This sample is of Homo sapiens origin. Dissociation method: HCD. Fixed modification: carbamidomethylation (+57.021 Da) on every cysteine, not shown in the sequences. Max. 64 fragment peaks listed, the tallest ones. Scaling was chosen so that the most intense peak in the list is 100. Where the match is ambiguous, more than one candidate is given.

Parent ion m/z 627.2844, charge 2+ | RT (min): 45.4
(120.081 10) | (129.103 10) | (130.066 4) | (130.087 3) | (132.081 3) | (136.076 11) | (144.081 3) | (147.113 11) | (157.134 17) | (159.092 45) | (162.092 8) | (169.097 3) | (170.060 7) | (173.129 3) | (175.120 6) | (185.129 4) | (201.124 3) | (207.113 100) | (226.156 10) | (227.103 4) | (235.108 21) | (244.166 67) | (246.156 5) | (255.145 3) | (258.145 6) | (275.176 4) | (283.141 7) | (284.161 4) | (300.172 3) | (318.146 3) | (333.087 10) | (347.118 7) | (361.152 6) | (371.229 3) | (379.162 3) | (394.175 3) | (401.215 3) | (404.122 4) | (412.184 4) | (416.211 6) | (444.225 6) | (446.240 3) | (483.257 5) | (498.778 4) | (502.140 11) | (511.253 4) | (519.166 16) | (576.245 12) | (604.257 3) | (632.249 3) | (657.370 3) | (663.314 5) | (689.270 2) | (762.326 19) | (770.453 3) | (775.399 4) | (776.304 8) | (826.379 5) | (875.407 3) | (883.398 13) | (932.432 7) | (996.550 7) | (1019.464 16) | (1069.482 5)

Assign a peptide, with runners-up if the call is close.
  SFSGLWCGDPK, 0.99

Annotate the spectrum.
147.113	y1
244.166	y2
416.211	y4
576.245	y5
762.326	y6
875.407	y7
932.432	y8
1019.464	y9
235.108	b2
379.162	b4
129.103	y1-H2O
130.087	y1-NH3
226.156	y2-H2O
361.152	b4-H2O
207.113	a2
258.145	int SGL
300.172	int LW
333.087	int CGD
347.118	int WC
444.225	int SGLW
519.166	int WCGD
120.081	imm(F)
159.092	imm(W)

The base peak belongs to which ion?
For m/z 207.113, the assignment is a2: the first 2 residues (SF), charge 1+, minus CO.

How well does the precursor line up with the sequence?
The calculated value is m/z 627.2846, and the resulting error is -0.3 ppm.

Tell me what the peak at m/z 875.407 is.
At m/z 875.407: y7, corresponding to the last 7 residues (LWCGDPK), charge 1+.

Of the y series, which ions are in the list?
y1, y2, y4, y5, y6, y7, y8 and y9.